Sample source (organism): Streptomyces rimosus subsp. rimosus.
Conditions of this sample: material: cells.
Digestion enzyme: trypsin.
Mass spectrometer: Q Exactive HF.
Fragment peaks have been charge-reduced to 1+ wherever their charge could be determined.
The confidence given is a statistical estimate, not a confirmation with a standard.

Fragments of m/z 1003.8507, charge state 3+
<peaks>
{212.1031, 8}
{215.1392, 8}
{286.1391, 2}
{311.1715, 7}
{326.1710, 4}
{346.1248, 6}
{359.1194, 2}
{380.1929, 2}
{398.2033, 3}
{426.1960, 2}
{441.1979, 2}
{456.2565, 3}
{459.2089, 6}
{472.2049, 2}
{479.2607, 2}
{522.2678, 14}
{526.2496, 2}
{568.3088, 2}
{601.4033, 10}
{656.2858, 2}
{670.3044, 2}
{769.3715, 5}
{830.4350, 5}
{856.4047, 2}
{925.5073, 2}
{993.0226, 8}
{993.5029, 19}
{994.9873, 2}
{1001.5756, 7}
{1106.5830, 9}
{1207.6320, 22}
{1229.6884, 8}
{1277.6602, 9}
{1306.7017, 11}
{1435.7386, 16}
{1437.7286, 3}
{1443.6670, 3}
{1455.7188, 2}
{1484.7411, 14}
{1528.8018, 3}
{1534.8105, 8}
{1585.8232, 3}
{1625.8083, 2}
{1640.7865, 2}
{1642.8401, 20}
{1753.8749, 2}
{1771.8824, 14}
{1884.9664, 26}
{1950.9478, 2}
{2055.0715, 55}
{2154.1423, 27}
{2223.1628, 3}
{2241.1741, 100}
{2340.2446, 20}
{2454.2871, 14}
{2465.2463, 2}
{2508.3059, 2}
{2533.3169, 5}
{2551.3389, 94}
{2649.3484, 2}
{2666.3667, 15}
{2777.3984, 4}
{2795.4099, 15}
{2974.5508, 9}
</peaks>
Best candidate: LTEDPNVSVAVIEGGPSDIDREDVLTLR - 99%
Monoisotopic mass: 3008.5302 Da | Precursor error: +0.0 ppm | Backbone bonds with an ion: 16 of 27 | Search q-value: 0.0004 | Protein match: Choline oxidase (codA, A0ABY3YZV9) | Taxon: Streptomyces rimosus | Stretches of unproven order: L1-T2, A10-V11, P16-D18, I19-D20, R21-D23, V24-R28
Explained peaks: 601.4033 y5 | 1001.5756 y8 | 1229.6884 y10 | 1528.8018 y13 | 1585.8232 y14 | 1642.8401 y15 | 1771.8824 y16 | 1884.9664 y17 | 2055.0715 y19 | 2154.1423 y20 | 2241.1741 y21 | 2340.2446 y22 | 2454.2871 y23 | 2551.3389 y24 | 2666.3667 y25 | 2795.4099 y26 | 215.1392 b2 | 459.2089 b4 | 670.3044 b6 | 769.3715 b7 | 856.4047 b8 | 1625.8083 y15-NH3 | 1753.8749 y16-H2O | 2223.1628 y21-H2O | 2533.3169 y24-H2O | 2649.3484 y25-NH3 | 2777.3984 y26-H2O | 326.1710 b3-H2O | 441.1979 b4-H2O | 212.1031 int(PN) | 311.1715 int(PNV) | 346.1248 int(TED) | 398.2033 int(PNVS) | 426.1960 int(DPNV) | 568.3088 int(PNVSVA)